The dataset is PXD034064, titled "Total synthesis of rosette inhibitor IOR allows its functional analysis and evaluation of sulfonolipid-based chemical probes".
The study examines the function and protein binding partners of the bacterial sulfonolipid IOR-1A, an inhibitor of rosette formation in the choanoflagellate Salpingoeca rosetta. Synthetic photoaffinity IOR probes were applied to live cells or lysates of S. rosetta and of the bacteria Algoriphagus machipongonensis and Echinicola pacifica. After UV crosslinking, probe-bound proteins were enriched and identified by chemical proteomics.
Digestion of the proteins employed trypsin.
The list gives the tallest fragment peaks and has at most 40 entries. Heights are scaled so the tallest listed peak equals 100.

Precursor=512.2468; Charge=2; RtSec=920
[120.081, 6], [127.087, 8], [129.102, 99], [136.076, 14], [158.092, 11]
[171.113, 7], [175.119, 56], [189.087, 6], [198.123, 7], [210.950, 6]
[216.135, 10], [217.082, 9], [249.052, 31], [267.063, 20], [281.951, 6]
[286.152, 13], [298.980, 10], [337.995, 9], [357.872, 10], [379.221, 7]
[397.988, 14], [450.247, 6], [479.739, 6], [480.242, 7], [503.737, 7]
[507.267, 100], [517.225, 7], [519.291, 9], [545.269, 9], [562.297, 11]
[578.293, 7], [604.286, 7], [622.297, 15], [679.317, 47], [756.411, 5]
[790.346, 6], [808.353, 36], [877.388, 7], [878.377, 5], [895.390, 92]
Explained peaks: 175.119 -> y1, 450.247 -> y3, 507.267 -> y4, 622.297 -> y5, 679.317 -> y6, 808.353 -> y7, 895.390 -> y8, 216.135 -> b2, 517.225 -> b5, 158.092 -> y1-17, 286.152 -> y2-17, 604.286 -> y5-18, 790.346 -> y7-18, 877.388 -> y8-18, 198.123 -> b2-18, 503.737 -> prec-17^2, 189.087 -> internal SE-28, 217.082 -> internal SE, 120.081 -> imm F
Peptide call: KSEGDGFQR 0.99
Elemental formula: C42H66N14O16; Calculated monoisotopic mass: 1022.4781 Da; Precursor mass error: +0.9 ppm; Backbone bonds with an ion: 7 of 8; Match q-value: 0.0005; Stretches of unproven order: F7-Q8